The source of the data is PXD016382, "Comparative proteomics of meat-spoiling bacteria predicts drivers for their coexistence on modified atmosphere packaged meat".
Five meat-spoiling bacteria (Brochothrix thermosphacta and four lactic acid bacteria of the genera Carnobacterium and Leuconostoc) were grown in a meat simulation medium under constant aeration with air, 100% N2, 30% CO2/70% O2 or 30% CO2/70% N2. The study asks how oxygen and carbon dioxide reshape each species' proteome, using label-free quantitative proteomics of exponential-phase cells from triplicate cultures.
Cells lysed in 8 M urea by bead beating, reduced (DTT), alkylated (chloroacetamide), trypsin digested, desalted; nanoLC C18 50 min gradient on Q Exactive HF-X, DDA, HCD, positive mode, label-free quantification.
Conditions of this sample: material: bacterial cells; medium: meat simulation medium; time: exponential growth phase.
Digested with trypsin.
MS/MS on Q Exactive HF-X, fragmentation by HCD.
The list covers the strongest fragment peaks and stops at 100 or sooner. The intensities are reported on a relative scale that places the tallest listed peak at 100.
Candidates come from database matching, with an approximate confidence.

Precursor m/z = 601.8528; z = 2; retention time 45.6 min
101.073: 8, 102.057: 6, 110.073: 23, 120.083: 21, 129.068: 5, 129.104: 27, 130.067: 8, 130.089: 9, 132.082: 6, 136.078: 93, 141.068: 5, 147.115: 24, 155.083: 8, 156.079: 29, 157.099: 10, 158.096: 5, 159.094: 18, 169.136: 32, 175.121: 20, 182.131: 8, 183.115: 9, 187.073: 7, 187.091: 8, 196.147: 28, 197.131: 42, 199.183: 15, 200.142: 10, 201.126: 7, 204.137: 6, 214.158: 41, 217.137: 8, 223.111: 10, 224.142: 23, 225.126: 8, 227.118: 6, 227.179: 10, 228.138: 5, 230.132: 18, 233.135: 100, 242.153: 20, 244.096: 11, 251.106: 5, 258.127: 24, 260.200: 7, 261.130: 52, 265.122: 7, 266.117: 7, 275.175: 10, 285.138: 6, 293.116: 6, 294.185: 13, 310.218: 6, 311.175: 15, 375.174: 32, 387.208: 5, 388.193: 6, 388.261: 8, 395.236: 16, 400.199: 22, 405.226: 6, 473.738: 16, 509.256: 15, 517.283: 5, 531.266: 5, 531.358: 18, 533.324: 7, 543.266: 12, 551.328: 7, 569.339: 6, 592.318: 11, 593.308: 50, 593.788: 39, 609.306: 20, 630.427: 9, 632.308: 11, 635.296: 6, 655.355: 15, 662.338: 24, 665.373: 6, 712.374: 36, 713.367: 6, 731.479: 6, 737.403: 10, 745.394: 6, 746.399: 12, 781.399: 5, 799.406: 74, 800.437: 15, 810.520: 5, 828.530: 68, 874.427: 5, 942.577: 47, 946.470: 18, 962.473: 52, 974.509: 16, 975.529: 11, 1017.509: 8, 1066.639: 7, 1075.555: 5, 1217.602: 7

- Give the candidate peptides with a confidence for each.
  M[Oxidation]INPTVGTIIK [0.99]

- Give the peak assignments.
  233.135 is a2 | 828.530 is y8 | 261.130 is b2 | 942.577 is y9 | 197.131 is b2-CH4SO | 375.174 is b3 | 129.104 is y1-H2O | 147.115 is y1 | 531.358 is y5 | 311.175 is b3-CH4SO | 630.427 is y6 | 130.089 is y1-NH3 | 260.200 is y2 | 569.339 is int. PTVGTI | 731.479 is y7 | 665.373 is b7-CH4SO | 810.520 is y8-H2O

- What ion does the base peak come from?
  The annotation at m/z 233.135 is a2, which stands for the first 2 residues (MI), charge 1+, minus CO.